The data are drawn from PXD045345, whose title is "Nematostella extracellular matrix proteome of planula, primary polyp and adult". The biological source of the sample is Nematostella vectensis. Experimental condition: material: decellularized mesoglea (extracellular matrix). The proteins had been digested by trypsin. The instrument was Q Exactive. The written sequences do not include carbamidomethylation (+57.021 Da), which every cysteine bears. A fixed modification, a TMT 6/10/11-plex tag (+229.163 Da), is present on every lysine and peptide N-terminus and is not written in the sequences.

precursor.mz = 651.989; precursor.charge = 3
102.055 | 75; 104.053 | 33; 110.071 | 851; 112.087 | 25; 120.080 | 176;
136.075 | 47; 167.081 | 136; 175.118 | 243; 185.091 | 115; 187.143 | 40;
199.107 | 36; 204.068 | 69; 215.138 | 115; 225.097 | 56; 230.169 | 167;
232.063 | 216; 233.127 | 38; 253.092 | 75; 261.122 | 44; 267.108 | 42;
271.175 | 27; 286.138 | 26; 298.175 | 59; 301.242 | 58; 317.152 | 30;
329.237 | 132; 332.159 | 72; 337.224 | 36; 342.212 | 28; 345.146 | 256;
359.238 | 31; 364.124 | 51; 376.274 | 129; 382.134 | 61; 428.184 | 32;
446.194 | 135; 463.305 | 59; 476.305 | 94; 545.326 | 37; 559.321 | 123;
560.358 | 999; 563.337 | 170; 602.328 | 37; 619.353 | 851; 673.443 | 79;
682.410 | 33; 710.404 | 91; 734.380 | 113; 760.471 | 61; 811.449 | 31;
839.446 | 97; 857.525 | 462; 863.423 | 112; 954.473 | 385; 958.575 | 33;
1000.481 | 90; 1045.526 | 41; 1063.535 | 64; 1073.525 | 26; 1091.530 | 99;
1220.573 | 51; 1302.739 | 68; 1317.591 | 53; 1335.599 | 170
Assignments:
175.118	y1
359.238	y3
619.353	y5
734.380	y6
863.423	y7
1000.481	y8
329.237	b1
476.305	b2
563.337	b3
710.404	b4
839.446	b5
954.473	b6
1091.530	b7
1220.573	b8
1335.599	b9
271.175	y2-NH3
342.212	y3-NH3
602.328	y5-NH3
545.326	b3-H2O
1073.525	b7-H2O
1317.591	b9-H2O
301.242	a1
682.410	a4
811.449	a5
1063.535	a7
225.097	internal DH-CO
233.127	internal PY-CO
253.092	internal DH
261.122	internal PY
267.108	internal HE
332.159	internal PYA
364.124	internal EDH-H2O
382.134	internal EDH
102.055	immonium E
110.071	immonium H
112.087	immonium R-NH3
120.080	immonium F
136.075	immonium Y
230.169	intact tag
Possible sequences:
* VFSFEDHEDPYALR, probability 0.99
Modifications: only the fixed ones
Chemical formula: C87[13C]4H129N20[15N]O27
Calculated monoisotopic mass: 1952.9471 Da
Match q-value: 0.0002
Organism: Nematostella vectensis
Residues whose order the peaks leave open: P10-Y11, A12-L13